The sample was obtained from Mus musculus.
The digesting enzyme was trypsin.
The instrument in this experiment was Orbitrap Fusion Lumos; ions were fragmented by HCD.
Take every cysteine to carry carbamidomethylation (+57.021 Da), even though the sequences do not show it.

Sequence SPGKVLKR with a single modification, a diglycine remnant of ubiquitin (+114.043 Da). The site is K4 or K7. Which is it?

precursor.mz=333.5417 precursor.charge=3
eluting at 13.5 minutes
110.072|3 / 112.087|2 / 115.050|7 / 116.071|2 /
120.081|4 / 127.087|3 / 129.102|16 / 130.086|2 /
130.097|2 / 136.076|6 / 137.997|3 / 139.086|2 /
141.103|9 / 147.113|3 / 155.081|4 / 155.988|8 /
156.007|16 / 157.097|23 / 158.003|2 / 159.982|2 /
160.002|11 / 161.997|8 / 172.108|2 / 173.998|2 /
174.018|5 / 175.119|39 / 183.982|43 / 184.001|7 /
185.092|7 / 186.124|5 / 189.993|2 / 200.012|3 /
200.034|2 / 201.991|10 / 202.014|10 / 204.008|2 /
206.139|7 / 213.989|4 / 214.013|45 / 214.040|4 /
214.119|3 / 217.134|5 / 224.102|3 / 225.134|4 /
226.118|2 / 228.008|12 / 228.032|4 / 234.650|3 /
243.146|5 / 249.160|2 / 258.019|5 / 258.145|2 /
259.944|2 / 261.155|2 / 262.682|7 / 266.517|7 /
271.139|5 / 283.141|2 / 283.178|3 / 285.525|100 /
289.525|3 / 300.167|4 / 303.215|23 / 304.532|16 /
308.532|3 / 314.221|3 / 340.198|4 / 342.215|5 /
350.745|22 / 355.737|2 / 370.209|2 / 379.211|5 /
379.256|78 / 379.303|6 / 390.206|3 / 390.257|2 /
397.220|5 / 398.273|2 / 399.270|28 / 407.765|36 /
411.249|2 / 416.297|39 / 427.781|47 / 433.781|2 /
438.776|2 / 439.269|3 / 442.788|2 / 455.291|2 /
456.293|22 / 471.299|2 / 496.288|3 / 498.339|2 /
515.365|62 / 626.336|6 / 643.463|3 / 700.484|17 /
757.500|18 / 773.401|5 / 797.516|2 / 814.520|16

K4 carries the modification: SPGK[+114.0429]VLKR. Ion evidence (y2 at 303.215, y3 at 416.297 and y4 at 515.365) fits K4, not K7.

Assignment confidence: 0.99
Annotated peaks: {"112.087": "immonium R-NH3", "157.097": "a2", "175.119": "y1", "185.092": "b2", "214.119": "a3", "224.102": "b3-H2O", "303.215": "y2", "304.532": "y7^3", "379.256": "y5^2", "397.220": "int(PGK[+114.0429])", "399.270": "y3-NH3", "407.765": "y6^2", "416.297": "y3", "456.293": "y7^2", "496.288": "int(PGK[+114.0429]V)", "498.339": "y4-NH3", "515.365": "y4", "757.500": "y5", "814.520": "y6"}